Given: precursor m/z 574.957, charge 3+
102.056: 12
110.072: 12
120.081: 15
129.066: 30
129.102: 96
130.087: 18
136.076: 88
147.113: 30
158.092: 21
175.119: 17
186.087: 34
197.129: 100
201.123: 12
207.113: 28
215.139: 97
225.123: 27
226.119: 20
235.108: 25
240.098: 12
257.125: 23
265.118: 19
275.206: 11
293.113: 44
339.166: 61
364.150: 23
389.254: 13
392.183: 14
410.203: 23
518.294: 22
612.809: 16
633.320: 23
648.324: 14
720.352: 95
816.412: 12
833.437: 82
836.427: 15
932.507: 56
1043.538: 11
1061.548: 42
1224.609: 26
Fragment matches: [(147.113, "y(1) +K"), (275.206, "y(2) +K"), (389.254, "y(3) +N"), (518.294, "y(4) +E"), (633.320, "y(5) +D"), (720.352, "y(6) +S"), (833.437, "y(7) +L"), (932.507, "y(8) +V"), (1061.548, "y(9) +E"), (1224.609, "y(10) +Y"), (612.809, "y(10)++"), (648.324, "y(11)++ +A"), (129.102, "y(1)-H2O"), (130.087, "y(1)-NH3"), (816.412, "y(7)-NH3"), (1043.538, "y(9)-H2O"), (225.123, "b(2)-H2O"), (339.166, "b(3)-H2O"), (410.203, "b(4)-H2O"), (102.056, "a(1)"), (215.139, "a(2)"), (158.092, "int(NA-CO)"), (186.087, "int(NA)"), (201.123, "int(LS)"), (207.113, "int(AY-CO)"), (235.108, "int(AY)"), (257.125, "int(NAA)"), (265.118, "int(YE-CO)"), (293.113, "int(YE)"), (364.150, "int(AYE)"), (392.183, "int(YEV)"), (136.076, "imm. Y")]
What it could be: {"EINAAYEVLSDENKK": "almost certain, 99%"}
PTMs: none
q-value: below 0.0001
Species: Helicobacter cinaedi
Neutral mass: 1721.849 Da
Order taken from the database: E1-A4

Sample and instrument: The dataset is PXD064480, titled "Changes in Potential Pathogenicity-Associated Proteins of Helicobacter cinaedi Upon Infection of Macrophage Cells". The sample originates from Helicobacter cinaedi CCUG 18818 = ATCC BAA-847. Conditions of this sample: strain: ATCC BAA-847. Digestion protease: trypsin. Instrument: Q Exactive HF.